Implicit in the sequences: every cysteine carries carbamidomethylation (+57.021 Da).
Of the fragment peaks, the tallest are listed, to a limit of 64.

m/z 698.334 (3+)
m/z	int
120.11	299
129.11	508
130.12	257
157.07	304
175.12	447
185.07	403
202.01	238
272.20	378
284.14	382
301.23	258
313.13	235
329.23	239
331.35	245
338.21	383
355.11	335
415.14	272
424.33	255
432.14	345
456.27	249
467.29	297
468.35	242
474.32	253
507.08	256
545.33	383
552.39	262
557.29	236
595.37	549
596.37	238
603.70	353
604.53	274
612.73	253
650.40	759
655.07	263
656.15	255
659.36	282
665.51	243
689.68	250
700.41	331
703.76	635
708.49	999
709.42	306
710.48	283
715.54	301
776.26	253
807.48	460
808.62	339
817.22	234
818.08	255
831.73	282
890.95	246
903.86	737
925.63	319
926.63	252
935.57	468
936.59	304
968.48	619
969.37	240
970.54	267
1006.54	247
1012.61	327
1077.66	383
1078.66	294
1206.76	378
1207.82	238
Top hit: NSETPGEATEAAQVLQEYR 0.99
PTMs: none
Formula: C87H137N25O35
Calculated mass: 2091.9709 Da
Bonds covered: 12 of 18
Source protein: Kinesin motor domain-containing protein (TGME49_319710, S8FCV8)
Location: 1015-1033
Protein's organism: Toxoplasma gondii
Observed mass: 2091.980 Da
Order not fixed by the main ion series: N1-S2, E3-T4, P5-T9
Fragment assignments: 175.12 [y1] | 338.21 [y2] | 467.29 [y3] | 595.37 [y4] | 708.49 [y5] | 807.48 [y6] | 935.57 [y7] | 1006.54 [y8] | 1077.66 [y9] | 1206.76 [y10] | 603.70 [y10++] | 831.73 [y15++] | 202.01 [b2] | 432.14 [b4] | 313.13 [b3-H2O] | 415.14 [b4-NH3] | 596.37 [y4 isotope] | 709.42 [y5 isotope] | 936.59 [y7 isotope] | 1078.66 [y9 isotope] | 1207.82 [y10 isotope]

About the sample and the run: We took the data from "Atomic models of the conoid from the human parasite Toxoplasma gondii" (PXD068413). Taxon: Toxoplasma gondii. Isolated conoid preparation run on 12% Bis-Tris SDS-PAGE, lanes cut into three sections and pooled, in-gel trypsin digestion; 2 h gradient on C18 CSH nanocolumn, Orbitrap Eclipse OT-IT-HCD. Proteins were digested with trypsin. The data come from Orbitrap Eclipse. Fragment tolerance: 0.5 m/z.